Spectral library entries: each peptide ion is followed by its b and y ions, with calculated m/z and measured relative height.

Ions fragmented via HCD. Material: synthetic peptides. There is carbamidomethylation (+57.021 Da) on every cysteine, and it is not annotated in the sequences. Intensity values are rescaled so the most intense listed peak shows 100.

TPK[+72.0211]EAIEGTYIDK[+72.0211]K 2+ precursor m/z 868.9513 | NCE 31
147.113(100) "y1"
199.108(25) "b2"
347.229(77) "y2"
399.224(30) "b3"
462.256(26) "y3"
513.261(2) "y8++"
528.266(36) "b4"
575.340(20) "y4"
599.304(24) "b5"
638.327(3) "b11++"
712.388(12) "b6"
738.403(5) "y5"
818.427(2) "y13++"
841.430(12) "b7"
896.472(17) "y7"
1025.515(59) "y8"
1138.599(23) "y9"
1162.563(2) "b10"
1209.636(29) "y10"
1338.679(15) "y11"
1538.795(6) "y12"

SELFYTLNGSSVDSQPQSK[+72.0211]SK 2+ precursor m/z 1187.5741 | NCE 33
147.113(14) "y1"
217.082(27) "b2"
234.145(9) "y2"
330.166(34) "b3"
434.261(6) "y3"
477.234(13) "b4"
521.293(14) "y4"
746.404(100) "y6"
961.495(12) "y8"
1076.522(17) "y9"
1175.590(6) "y10"
1262.622(9) "y11"
1406.676(11) "y13"
1520.719(10) "y14"
1633.803(9) "y15"
1897.914(8) "y17"

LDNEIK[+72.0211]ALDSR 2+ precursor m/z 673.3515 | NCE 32
175.119(23) "y1"
229.118(27) "b2"
262.151(81) "y2"
343.161(25) "b3"
377.178(31) "y3"
381.211(6) "y6++"
437.753(4) "y7++"
472.204(38) "b4"
490.262(27) "y4"
542.780(1) "b9++"
559.296(2) "y9++"
561.299(70) "y5"
585.288(6) "b5"
586.296(3) "b10++"
761.415(100) "y6"
785.404(3) "b6"
856.441(1) "b7"
874.499(53) "y7"
1003.542(21) "y8"
1084.552(1) "b9"
1117.585(10) "y9"
1232.612(13) "y10"

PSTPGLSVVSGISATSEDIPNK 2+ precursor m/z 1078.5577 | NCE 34
147.113(14) "y1"
185.092(7) "b2"
261.156(16) "y2"
286.140(10) "b3"
358.208(100) "y3"
440.214(6) "b5"
471.293(18) "y4"
586.320(5) "y5"
739.398(6) "b8"
903.442(6) "y8"
1061.511(18) "y10"
1318.649(10) "y13"
1417.717(9) "y14"

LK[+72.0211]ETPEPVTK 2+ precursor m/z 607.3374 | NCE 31
147.113(23) "y1"
248.160(19) "y2"
287.166(1) "y5++"
314.207(74) "b2"
335.692(1) "y6++"
347.229(9) "y3"
385.700(1) "b6++"
443.250(25) "b3"
444.282(56) "y4"
544.298(5) "b4"
550.795(12) "y9++"
573.324(6) "y5"
670.377(63) "y6"
770.393(6) "b6"
771.425(43) "y7"
867.446(1) "b7"
900.467(100) "y8"
966.514(1) "b8"
1100.583(5) "y9"

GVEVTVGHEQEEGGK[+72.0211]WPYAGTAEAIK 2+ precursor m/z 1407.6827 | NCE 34
147.113(27) "y1"
157.097(14) "b2"
260.197(16) "y2"
286.140(12) "b3"
331.234(20) "y3"
385.208(10) "b4"
460.277(11) "y4"
486.256(15) "b5"
531.314(16) "y5"
689.383(34) "y7"
760.420(17) "y8"
779.405(18) "b8"
908.447(28) "b9"
1020.536(100) "y10"
1036.506(9) "b10"
1165.548(19) "b11"
1206.615(25) "y11"
1294.591(14) "b12"
1608.750(24) "b15"
1794.829(22) "b16"

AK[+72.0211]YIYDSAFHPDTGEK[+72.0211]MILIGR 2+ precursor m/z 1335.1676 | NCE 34
175.119(4) "y1"
232.140(7) "y2"
272.160(54) "b2"
345.224(5) "y3"
435.224(51) "b3"
458.309(12) "y4"
548.308(12) "b4"
571.393(3) "y5"
702.433(3) "y6"
769.903(6) "y13++"
902.549(8) "y7"
1088.613(5) "y9"
1189.661(34) "y10"
1268.595(9) "b10"
1304.688(6) "y11"
1401.741(100) "y12"
1538.800(17) "y13"
1685.868(13) "y14"
1756.905(4) "y15"
1843.937(5) "y16"
1958.964(6) "y17"

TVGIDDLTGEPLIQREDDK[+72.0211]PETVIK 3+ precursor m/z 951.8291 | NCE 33
147.113(24) "y1"
201.123(83) "b2"
258.145(100) "b3"
260.197(44) "y2"
359.265(14) "y3"
371.229(8) "b4"
460.313(27) "y4"
486.256(14) "b5"
589.356(3) "y5"
601.283(9) "b6"
686.408(42) "y6"
701.365(4) "y11++"
765.394(5) "y12++"
886.524(57) "y7"
927.004(68) "y15++"
991.526(4) "y16++"
1001.551(12) "y8"
1020.036(65) "y17++"
1070.560(72) "y18++"
1127.102(25) "y19++"
1184.616(24) "y20++"
1242.129(54) "y21++"
1298.671(6) "y22++"
1327.182(41) "y23++"
1529.781(5) "y12"
1853.001(6) "y15"

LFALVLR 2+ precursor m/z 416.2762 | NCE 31
175.119(14) "y1"
250.681(1) "y4++"
261.160(21) "b2"
288.203(5) "y2"
332.197(9) "b3"
359.734(1) "y6++"
387.271(14) "y3"
445.281(1) "b4"
500.355(23) "y4"
544.349(1) "b5"
571.393(100) "y5"
657.433(1) "b6"
718.461(30) "y6"

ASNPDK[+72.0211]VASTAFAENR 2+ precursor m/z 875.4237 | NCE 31
159.076(10) "b2"
175.119(82) "y1"
273.119(9) "b3"
289.162(18) "y2"
370.172(10) "b4"
418.204(4) "y3"
428.214(3) "b8++"
448.217(5) "y8++"
489.242(16) "y4"
533.270(2) "y10++"
636.310(23) "y5"
685.315(9) "b6"
707.347(1) "y6"
739.368(18) "y13++"
784.384(3) "b7"
808.395(17) "y7"
855.421(5) "b8"
895.427(34) "y8"
942.453(2) "b9"
966.464(100) "y9"
1043.500(7) "b10"
1065.532(30) "y10"
1265.648(8) "y11"
1380.675(1) "y12"
1477.728(6) "y13"

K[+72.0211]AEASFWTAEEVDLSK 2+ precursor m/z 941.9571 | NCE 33
147.113(29) "y1"
234.145(19) "y2"
272.160(58) "b2"
347.229(19) "y3"
401.203(100) "b3"
462.256(26) "y4"
472.240(6) "b4"
561.324(13) "y5"
690.367(17) "y6"
819.409(11) "y7"
890.447(18) "y8"
991.494(20) "y9"
1177.573(24) "y10"
1324.642(8) "y11"
1411.674(13) "y12"

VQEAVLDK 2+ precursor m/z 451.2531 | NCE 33
147.113(52) "y1"
228.134(44) "b2"
262.140(74) "y2"
357.177(7) "b3"
375.224(100) "y3"
401.719(2) "y7++"
428.214(12) "b4"
474.292(66) "y4"
527.282(3) "b5"
545.329(42) "y5"
674.372(95) "y6"
802.430(26) "y7"

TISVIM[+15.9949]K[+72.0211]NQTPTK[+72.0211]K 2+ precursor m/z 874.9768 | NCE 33
147.113(14) "y1"
215.139(33) "b2"
302.171(25) "b3"
347.229(17) "y2"
401.239(9) "b4"
448.277(7) "y3"
514.324(3) "b5"
545.329(100) "y4"
618.319(4) "y9++"
646.377(24) "y5"
674.861(5) "y10++"
774.436(12) "y6"
888.479(30) "y7"
1088.595(36) "y8"
1103.577(3) "b9"
1235.630(31) "y9"
1348.714(19) "y10"
1447.782(4) "y11"
1534.815(11) "y12"